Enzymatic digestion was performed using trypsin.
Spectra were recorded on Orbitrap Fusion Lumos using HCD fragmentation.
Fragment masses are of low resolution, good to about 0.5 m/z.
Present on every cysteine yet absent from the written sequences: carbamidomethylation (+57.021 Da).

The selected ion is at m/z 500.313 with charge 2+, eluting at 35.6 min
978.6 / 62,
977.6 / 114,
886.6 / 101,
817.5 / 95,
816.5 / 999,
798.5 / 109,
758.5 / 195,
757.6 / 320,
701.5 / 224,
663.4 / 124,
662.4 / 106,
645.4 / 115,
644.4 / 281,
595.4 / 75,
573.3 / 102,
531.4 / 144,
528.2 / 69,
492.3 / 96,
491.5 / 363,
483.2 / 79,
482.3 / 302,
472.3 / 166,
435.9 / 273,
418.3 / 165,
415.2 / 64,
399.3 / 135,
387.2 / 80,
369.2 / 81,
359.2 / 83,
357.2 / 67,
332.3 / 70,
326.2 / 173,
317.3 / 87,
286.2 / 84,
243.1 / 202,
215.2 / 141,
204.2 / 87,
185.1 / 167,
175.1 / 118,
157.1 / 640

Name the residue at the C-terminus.
R, arginine.

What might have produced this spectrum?
- IEIATIIAR (prob. 0.99)

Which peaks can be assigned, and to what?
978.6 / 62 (unknown),
977.6 / 114 (unknown),
886.6 / 101 (y8),
817.5 / 95 (unknown),
816.5 / 999 (unknown),
798.5 / 109 (unknown),
758.5 / 195 (y7 M+1),
757.6 / 320 (y7),
701.5 / 224 (unknown),
663.4 / 124 (unknown),
662.4 / 106 (unknown),
645.4 / 115 (y6 M+1),
644.4 / 281 (y6),
595.4 / 75 (unknown),
573.3 / 102 (y5),
531.4 / 144 (unknown),
528.2 / 69 (b5),
492.3 / 96 (unknown),
491.5 / 363 (p-H2O^2),
483.2 / 79 (unknown),
482.3 / 302 (unknown),
472.3 / 166 (y4),
435.9 / 273 (unknown),
418.3 / 165 (unknown),
415.2 / 64 (unknown),
399.3 / 135 (a4),
387.2 / 80 (unknown),
369.2 / 81 (unknown),
359.2 / 83 (y3),
357.2 / 67 (unknown),
332.3 / 70 (unknown),
326.2 / 173 (unknown),
317.3 / 87 (unknown),
286.2 / 84 (unknown),
243.1 / 202 (b2),
215.2 / 141 (a2),
204.2 / 87 (unknown),
185.1 / 167 (unknown),
175.1 / 118 (y1),
157.1 / 640 (y1-H2O)